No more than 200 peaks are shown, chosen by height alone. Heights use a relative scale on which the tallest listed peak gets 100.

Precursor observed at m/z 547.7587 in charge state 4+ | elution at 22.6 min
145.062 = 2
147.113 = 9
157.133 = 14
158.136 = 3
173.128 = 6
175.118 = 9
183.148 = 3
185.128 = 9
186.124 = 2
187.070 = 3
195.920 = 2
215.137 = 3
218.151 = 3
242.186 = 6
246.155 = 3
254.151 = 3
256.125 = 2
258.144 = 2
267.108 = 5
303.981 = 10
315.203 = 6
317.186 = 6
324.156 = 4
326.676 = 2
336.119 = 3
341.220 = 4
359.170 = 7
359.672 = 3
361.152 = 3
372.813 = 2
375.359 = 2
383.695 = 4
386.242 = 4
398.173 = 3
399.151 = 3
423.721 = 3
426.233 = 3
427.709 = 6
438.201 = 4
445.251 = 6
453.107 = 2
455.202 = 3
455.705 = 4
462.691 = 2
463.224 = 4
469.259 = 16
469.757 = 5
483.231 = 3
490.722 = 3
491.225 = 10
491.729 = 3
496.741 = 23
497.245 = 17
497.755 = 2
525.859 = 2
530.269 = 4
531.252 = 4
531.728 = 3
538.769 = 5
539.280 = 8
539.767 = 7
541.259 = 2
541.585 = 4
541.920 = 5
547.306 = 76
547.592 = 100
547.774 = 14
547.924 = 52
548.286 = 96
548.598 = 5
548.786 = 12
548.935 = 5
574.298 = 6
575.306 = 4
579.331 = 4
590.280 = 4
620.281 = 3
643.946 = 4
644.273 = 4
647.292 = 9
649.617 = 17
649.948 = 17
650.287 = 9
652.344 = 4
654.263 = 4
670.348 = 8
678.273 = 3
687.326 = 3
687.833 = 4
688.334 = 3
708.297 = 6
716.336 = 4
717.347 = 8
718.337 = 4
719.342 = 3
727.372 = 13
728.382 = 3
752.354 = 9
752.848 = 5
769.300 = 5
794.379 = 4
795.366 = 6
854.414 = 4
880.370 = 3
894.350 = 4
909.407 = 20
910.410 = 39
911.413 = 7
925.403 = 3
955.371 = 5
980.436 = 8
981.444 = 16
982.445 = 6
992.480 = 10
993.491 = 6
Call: IKPPENSEDGEPENHEAPAK (high, 99%)
PTMs: none
Molecular formula: C92H142N26O36
Theoretical neutral mass: 2187.0080 Da
Error: -1.1 ppm
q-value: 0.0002
Protein's organism: Bos taurus
Stretches of unproven order: I1-K2, P4-E11
Identified fragments: 147.113 -> y1, 218.151 -> y2, 242.186 -> b2, 258.144 -> y5 2+, 315.203 -> y3, 326.676 -> y6 2+, 383.695 -> y7 2+, 386.242 -> y4, 496.741 -> y9 2+, 497.245 -> y9 2+ isotope, 647.292 -> b12 2+, 649.617 -> y18 3+, 649.948 -> y18 3+ isotope, 650.287 -> y18 3+ 2nd isotope, 652.344 -> y6, 925.403 -> y17 2+, 992.480 -> y9, 993.491 -> y9 isotope
Likely interfering peptide: IADGYEQAAR, 2+, precursor 547.27. Ions: 175.118 -> y1, 185.128 -> b2, 246.155 -> y2, 445.251 -> y4, 574.298 -> y5, 794.379 -> y7, 909.407 -> y8

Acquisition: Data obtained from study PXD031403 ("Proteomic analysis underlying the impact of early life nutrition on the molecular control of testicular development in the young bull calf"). The sample originates from Bos taurus. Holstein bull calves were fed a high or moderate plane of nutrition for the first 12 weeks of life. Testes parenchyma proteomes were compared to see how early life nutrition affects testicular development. Experimental condition: material: testes parenchyma. Enzyme used for proteolysis: trypsin. Mass spectrometer: Q Exactive. Fragmentation method: HCD.